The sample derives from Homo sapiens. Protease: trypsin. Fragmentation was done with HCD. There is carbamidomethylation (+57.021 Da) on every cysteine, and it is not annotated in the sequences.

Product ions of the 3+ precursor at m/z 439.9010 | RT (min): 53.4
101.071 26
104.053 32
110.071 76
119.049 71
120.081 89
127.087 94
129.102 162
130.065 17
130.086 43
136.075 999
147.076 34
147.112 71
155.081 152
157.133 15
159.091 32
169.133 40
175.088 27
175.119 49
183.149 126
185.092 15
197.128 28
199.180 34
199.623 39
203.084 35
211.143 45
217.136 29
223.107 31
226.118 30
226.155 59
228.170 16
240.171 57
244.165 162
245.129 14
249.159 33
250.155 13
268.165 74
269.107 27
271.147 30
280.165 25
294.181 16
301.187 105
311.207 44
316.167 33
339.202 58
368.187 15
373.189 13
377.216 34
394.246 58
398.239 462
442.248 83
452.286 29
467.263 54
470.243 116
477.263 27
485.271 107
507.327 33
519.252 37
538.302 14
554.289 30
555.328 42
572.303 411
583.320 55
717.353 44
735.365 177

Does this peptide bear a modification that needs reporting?
Negative.

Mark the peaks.
| m/z | ion |
|---|---|
| 104.05 | M immonium |
| 127.09 | a2 |
| 129.10 | y1-H2O |
| 130.09 | y1-NH3 |
| 136.08 | Y immonium |
| 147.11 | y1 |
| 155.08 | b2 |
| 175.09 | internal MA-CO |
| 183.15 | internal PI-CO |
| 185.09 | internal SP |
| 199.62 | y4(2+) |
| 203.08 | internal MA |
| 211.14 | internal PI |
| 217.14 | internal IM-CO |
| 226.16 | y2-H2O |
| 240.17 | a3 |
| 244.17 | y2 |
| 245.13 | internal IM |
| 250.16 | b3-H2O |
| 268.17 | b3 |
| 301.19 | y3 |
| 316.17 | internal IMA |
| 368.19 | y7(2+) |
| 398.24 | y4 |
| 442.25 | a5 |
| 467.26 | y5-H2O |
| 470.24 | b5 |
| 485.27 | y5 |
| 554.29 | y6-H2O |
| 555.33 | a6 |
| 572.30 | y6 |
| 583.32 | b6 |
| 717.35 | y7-H2O |
| 735.37 | y7 |

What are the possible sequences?
#1 GPIMALYSSPGPK, 0.99